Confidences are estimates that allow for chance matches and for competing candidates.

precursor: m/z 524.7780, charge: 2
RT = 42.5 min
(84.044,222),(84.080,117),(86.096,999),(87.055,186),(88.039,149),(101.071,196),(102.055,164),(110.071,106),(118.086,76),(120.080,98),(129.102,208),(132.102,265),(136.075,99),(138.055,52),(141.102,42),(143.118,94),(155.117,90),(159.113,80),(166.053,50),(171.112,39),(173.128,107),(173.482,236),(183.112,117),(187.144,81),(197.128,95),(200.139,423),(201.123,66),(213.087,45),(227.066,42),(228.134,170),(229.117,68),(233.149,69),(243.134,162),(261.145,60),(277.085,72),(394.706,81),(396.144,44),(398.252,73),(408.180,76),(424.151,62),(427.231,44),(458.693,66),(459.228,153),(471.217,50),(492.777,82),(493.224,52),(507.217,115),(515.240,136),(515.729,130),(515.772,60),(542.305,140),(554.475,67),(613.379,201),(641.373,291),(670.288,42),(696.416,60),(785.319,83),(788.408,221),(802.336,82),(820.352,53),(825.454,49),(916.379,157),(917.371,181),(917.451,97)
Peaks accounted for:
132.102,y1
261.145,y2
408.180,y3
398.252,b3
542.305,b5
641.373,b6
788.408,b7
394.706,b7(2+)
917.451,b8
459.228,b8(2+)
243.134,y2-18
613.379,a6
492.777,precursor-64(2+)
515.772,precursor-18(2+)
84.044,E-18 immonium
86.096,L/I immonium
101.071,Q immonium
102.055,E immonium
Candidate: RLQGSVM[+15.9949]EL
P(correct): 99%
Mods: oxidation on M7
Formula: C43H77N13O15S
Theoretical neutral mass: 1047.5383 Da
Error: +3.0 ppm
Share of listed intensity explained: 44%
Taxon: Homo sapiens
Order not shown by the fragments: R1-Q3, G4-S5

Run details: Sampled organism(s): Homo sapiens. The sample: run type: fraction series; strain: SK-N-MC expressing HLA-A*02:01; material: cells; health: Ewing sarcoma; treatment: interferon gamma; dose: 100 IU/mL; time: 24 h; extract: HLA class I peptides (bb7.2 immunoprecipitation); fraction: 1. No enzymatic digestion preceded the measurement of these peptides. Instrument and fragmentation method: Orbitrap Fusion, HCD.